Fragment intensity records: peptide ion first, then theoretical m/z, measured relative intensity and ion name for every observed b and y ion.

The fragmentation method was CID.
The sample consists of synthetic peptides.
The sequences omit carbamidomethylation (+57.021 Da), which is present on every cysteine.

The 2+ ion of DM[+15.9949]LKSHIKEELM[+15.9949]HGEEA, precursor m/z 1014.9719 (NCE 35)
542.2205,0.33 (y5)
670.8476,0.11 (b11^2)
689.2559,0.11 (y6)
728.3396,0.28 (b6)
802.3400,0.11 (y7)
812.8947,0.28 (b13^2)
827.3987,0.17 (y14^2)
841.4236,0.33 (b7)
883.9407,0.17 (y15^2)
905.9268,0.33 (b15^2)
931.3826,0.11 (y8)
957.4584,0.94 (y16^2)
969.5186,0.33 (b8)
970.4481,1.00 (b16^2)
1060.4252,0.11 (y9)
1098.5612,0.11 (b9)
1188.5201,0.22 (y10)
1227.6038,0.11 (b10)
1301.6042,0.11 (y11)
1340.6879,0.17 (b11)
1438.6631,0.11 (y12)
1487.7233,0.11 (b12)
1525.6952,0.17 (y13)

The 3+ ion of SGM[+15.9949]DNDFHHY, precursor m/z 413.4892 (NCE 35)
145.0608,0.06 (b2)
182.0812,0.07 (y1)
228.6031,0.02 (y3^2)
292.0962,0.03 (b3)
302.1373,0.42 (y4^2)
319.1401,0.06 (y2)
359.6508,0.06 (y5^2)
407.1231,0.11 (b4)
416.6723,0.01 (y6^2)
456.1990,0.11 (y3)
474.1858,0.44 (y7^2)
521.1660,0.03 (b5)
529.1932,0.19 (b9^2)
547.7034,1.00 (y8^2)
576.2142,0.32 (y9^2)
603.2674,0.05 (y4)
636.1930,0.11 (b6)
718.2944,0.02 (y5)
832.3373,0.01 (y6)

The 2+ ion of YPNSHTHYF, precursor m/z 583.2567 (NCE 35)
261.1234,0.03 (b2)
329.1496,0.17 (y2)
375.1663,0.01 (b3)
396.1772,0.02 (y6^2)
419.1855,0.16 (b7^2)
453.1987,0.12 (y7^2)
462.1983,0.03 (b4)
466.2085,0.08 (y3)
500.7172,1.00 (b8^2)
501.7250,0.56 (y8^2)
567.2562,0.10 (y4)
599.2573,0.03 (b5)
700.3049,0.05 (b6)
704.3151,0.04 (y5)
791.3471,0.05 (y6)
837.3638,0.20 (b7)
905.3900,0.07 (y7)
1000.4272,0.02 (b8)
1002.4428,0.04 (y8)

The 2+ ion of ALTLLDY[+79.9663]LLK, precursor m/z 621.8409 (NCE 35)
185.1284,0.04 (b2)
260.1969,0.11 (y2)
286.1761,0.15 (b3)
366.1724,0.03 (y5^2)
373.2809,0.10 (y3)
399.2602,0.21 (b4)
479.2565,0.04 (y7^2)
512.3442,0.49 (b5)
529.7803,0.42 (y8^2)
586.3223,0.25 (y9^2)
616.3106,0.01 (y4)
627.3712,0.02 (b6)
731.3375,1.00 (y5)
844.4216,0.68 (y6)
870.4009,0.06 (b7)
957.5057,0.24 (y7)
983.4849,0.11 (b8)
1058.5533,0.22 (y8)
1096.5690,0.32 (b9)

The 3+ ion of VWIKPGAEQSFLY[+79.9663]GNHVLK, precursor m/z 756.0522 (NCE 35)
248.6657,0.02 (y4^2)
260.1969,0.03 (y2)
286.1550,0.30 (b2)
312.6970,0.01 (b5^2)
341.2078,0.03 (b6^2)
359.2653,0.05 (y3)
376.7263,0.02 (b7^2)
399.2391,0.12 (b3)
441.2476,0.03 (b8^2)
455.7128,0.07 (y7^2)
496.3242,0.12 (y4)
505.2769,0.05 (b9^2)
512.2548,0.25 (y8^2)
527.3340,0.06 (b4)
548.7929,0.05 (b10^2)
585.7890,0.24 (y9^2)
610.3671,0.09 (y5)
622.3271,0.05 (b11^2)
624.3868,0.11 (b5)
629.3050,0.16 (y10^2)
667.3886,0.41 (y6)
678.8691,0.05 (b12^2)
681.4083,0.10 (b6)
693.3343,0.07 (y11^2)
793.3741,0.06 (y13^2)
800.3840,0.04 (b13^2)
821.8849,0.12 (y14^2)
828.8947,0.05 (b14^2)
870.4113,1.00 (y15^2)
881.4880,0.10 (b8)
885.9162,0.07 (b15^2)
910.4183,0.47 (y7)
934.4587,0.46 (y16^2)
954.4456,0.09 (b16^2)
991.0008,1.00 (y17^2)
1003.9799,0.25 (b17^2)
1009.5466,0.16 (b9)
1023.5023,0.38 (y8)
1060.5219,0.35 (b18^2)
1084.0404,0.09 (y18^2)
1096.5786,0.11 (b10)
1170.5707,0.11 (y9)
1243.6470,0.08 (b11)
1257.6028,0.07 (y10)
1356.7311,0.03 (b12)

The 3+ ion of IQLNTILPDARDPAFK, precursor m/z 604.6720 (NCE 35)
242.1499,0.10 (b2)
355.2340,0.03 (b3)
402.7218,0.12 (y7^2)
462.2711,0.13 (y4)
469.2769,0.02 (b4)
508.7616,0.06 (y9^2)
565.3036,0.08 (y10^2)
570.3246,0.03 (b5)
577.2980,0.02 (y5)
621.8457,0.03 (y11^2)
672.3695,0.04 (y12^2)
675.8724,0.04 (b12^2)
683.4086,0.02 (b6)
729.3910,0.23 (y13^2)
785.9330,1.00 (y14^2)
796.4927,0.02 (b7)
804.4363,0.01 (y7)
849.9623,0.06 (y15^2)

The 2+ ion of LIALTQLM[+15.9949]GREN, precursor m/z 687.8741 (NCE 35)
227.1754,0.14 (b2)
262.1034,0.04 (y2)
298.2125,0.20 (b3)
411.2966,0.12 (b4)
418.2045,0.06 (y3)
432.2056,0.01 (y7^2)
475.2259,0.36 (y4)
482.7295,0.05 (y8^2)
512.3442,0.12 (b5)
539.2715,0.15 (y9^2)
557.3260,0.31 (b10^2)
574.7900,0.25 (y10^2)
622.2614,1.00 (y5)
631.3321,0.10 (y11^2)
640.4028,0.17 (b6)
735.3454,0.30 (y6)
753.4869,0.12 (b7)
863.4040,0.21 (y7)
900.5223,0.24 (b8)
957.5438,0.06 (b9)
964.4517,0.41 (y8)
1077.5358,0.13 (y9)
1113.6449,0.23 (b10)
1148.5729,0.20 (y10)
1242.6875,0.04 (b11)

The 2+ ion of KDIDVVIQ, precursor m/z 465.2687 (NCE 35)
147.0764,0.29 (y1)
260.1605,0.36 (y2)
357.2133,0.03 (b3)
359.2289,0.35 (y3)
392.2342,0.06 (b7^2)
458.2973,0.02 (y4)
472.2402,0.02 (b4)
571.3086,0.52 (b5)
573.3243,0.03 (y5)
670.3770,0.59 (b6)
783.4611,1.00 (b7)

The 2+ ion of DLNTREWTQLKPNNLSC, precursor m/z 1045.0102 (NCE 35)
493.2075,0.02 (y4)
508.7434,0.01 (b8^2)
600.3100,0.03 (b5)
680.8375,0.01 (y11^2)
704.3032,0.49 (y6)
729.3526,0.05 (b6)
798.9101,0.02 (b13^2)
832.3982,0.16 (y7)
855.9315,0.03 (b14^2)
873.9332,0.02 (y14^2)
912.4736,0.04 (b15^2)
915.4319,0.09 (b7)
930.9547,0.05 (y15^2)
945.4822,0.05 (y8)
955.9896,0.05 (b16^2)
987.4967,0.30 (y16^2)
1016.4796,0.07 (b8)
1073.5408,0.01 (y9)
1144.5382,0.11 (b9)
1174.5885,0.04 (y10)
1257.6222,0.30 (b10)
1360.6678,0.03 (y11)
1385.7172,1.00 (b11)
1489.7104,0.01 (y12)

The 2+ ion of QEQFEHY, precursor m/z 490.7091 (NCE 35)
182.0812,0.18 (y1)
258.1085,0.09 (b2)
298.1292,0.05 (y4^2)
319.1401,0.34 (y2)
362.1585,0.21 (y5^2)
386.1670,0.07 (b3)
400.1721,0.29 (b6^2)
426.6798,0.03 (y6^2)
448.1827,0.67 (y3)
595.2511,1.00 (y4)
662.2780,0.01 (b5)
723.3097,0.15 (y5)
799.3369,0.11 (b6)
852.3522,0.02 (y6)

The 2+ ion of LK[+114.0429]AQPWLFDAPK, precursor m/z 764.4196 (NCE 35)
244.1656,0.04 (y2)
315.2027,0.06 (y3)
356.2292,0.16 (b2)
427.2664,0.12 (b3)
430.2296,0.04 (y4)
487.2607,0.03 (y8^2)
555.3250,0.19 (b4)
577.2980,0.13 (y5)
642.8404,0.10 (b10^2)
652.3777,0.02 (b5)
690.3821,0.09 (y6)
691.3668,0.03 (b11^2)
707.8775,0.21 (y11^2)
838.4570,0.04 (b6)
876.4614,0.04 (y7)
951.5411,0.09 (b7)
973.5142,0.81 (y8)
1098.6095,0.04 (b8)
1101.5728,0.17 (y9)
1172.6099,1.00 (y10)
1213.6365,0.08 (b9)
1284.6736,0.10 (b10)